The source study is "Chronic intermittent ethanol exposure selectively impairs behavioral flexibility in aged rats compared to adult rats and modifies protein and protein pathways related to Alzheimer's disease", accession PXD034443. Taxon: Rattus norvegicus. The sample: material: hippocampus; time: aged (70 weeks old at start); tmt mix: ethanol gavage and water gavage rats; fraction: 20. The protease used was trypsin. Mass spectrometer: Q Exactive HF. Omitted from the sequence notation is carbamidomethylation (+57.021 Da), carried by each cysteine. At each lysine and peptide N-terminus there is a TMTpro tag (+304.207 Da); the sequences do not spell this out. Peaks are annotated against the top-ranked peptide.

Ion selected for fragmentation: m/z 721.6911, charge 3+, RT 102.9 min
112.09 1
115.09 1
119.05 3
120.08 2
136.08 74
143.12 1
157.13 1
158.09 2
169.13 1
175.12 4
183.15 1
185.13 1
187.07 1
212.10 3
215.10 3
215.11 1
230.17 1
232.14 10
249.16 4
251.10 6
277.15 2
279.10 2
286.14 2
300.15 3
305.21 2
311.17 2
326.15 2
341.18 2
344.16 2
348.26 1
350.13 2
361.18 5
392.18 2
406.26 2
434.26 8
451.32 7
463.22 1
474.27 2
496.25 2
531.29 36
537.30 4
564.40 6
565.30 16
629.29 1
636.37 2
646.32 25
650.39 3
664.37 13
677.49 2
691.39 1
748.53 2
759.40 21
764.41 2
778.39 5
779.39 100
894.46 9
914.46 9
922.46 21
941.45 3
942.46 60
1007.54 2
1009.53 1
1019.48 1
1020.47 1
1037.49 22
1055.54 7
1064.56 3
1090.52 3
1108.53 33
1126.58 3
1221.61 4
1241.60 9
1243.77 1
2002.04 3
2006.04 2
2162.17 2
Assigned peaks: 175.12 y1 +R | 232.14 y2 +G | 361.18 y3 +E | 474.27 y4 +I | 531.29 y5 +G | 646.32 y6 +D | 759.40 y7 +L | 922.46 y8 +Y | 1037.49 y9 +D | 1108.53 y10 +A | 1221.61 y11 +I | 434.26 b1 +E | 565.30 b2 +M | 664.37 b3 +V | 779.39 b4 +D | 942.46 b5 +Y | 1055.54 b6 +I | 1126.58 b7 +A | 1241.60 b8 +D | 158.09 y1-NH3 | 215.11 y2-NH3 | 344.16 y3-NH3 | 629.29 y6-NH3 | 1019.48 y9-H2O | 1020.47 y9-NH3 | 1090.52 y10-H2O | 406.26 a1 | 537.30 a2 | 636.37 a3 | 914.46 a5 | 157.13 internal IA-CO | 185.13 internal IA | 187.07 internal AD | 215.10 internal VD | 249.16 internal YI-CO | 251.10 internal DY-CO | 277.15 internal YI | 279.10 internal DY | 286.14 internal LDG | 300.15 internal IAD | 350.13 internal ADY | 392.18 internal DYI | 463.22 internal DYIA | 112.09 immonium R-NH3 | 136.08 immonium Y | 305.21 intact tag
Candidate: EMVDYIADYLDGIEGR
Conf.: 0.99
Modified residues: only the fixed ones | Chemical formula: C89[13C]7H148N20[15N]2O32S | Monoisotopic mass: 2162.0526 Da | Precursor error: -0.5 ppm | Intensity explained: 88% | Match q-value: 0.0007 | Measured neutral mass: 2162.051 Da